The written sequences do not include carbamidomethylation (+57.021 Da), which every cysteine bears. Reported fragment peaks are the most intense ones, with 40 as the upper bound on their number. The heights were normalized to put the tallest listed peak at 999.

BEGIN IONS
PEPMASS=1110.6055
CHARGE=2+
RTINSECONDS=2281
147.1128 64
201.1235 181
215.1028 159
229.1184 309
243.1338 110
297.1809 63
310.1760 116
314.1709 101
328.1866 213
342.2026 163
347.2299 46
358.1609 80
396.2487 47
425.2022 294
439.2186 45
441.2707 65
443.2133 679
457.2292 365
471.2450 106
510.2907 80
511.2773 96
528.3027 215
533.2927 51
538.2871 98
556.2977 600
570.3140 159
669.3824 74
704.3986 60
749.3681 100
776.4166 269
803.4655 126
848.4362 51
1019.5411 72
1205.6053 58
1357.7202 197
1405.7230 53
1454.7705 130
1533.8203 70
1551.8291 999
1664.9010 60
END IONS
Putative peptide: EVVDIIPPGPELLVSEGESIK
Assignment confidence: 99%
Molecular formula: C100H166N22O34 | Error: +1.2 ppm | Matched intensity: 79% | Cleavages seen: 12 of 20 | Measured neutral mass: 2219.196 Da
Assignments:
  1551.8291 y15
  443.2133 b4
  556.2977 b5
  229.1184 b2
  425.2022 b4-H2O
  776.4166 y15++
  528.3027 a5
  328.1866 b3
  1357.7202 y13
  201.1235 a2
  342.2026 int(DII)
  215.1028 int(VD)
  1454.7705 y14
  310.1760 b3-H2O
  243.1338 int(EL)
  314.1709 int(VVD)
  749.3681 y7
  538.2871 b5-H2O
  669.3824 b6
  1533.8203 y15-H2O
  441.2707 int(VDII)
  147.1128 y1
  1664.9010 y16
  533.2927 y5
  848.4362 y8
  347.2299 y3

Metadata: Digestion was done with trypsin. MS/MS acquired on Q Exactive.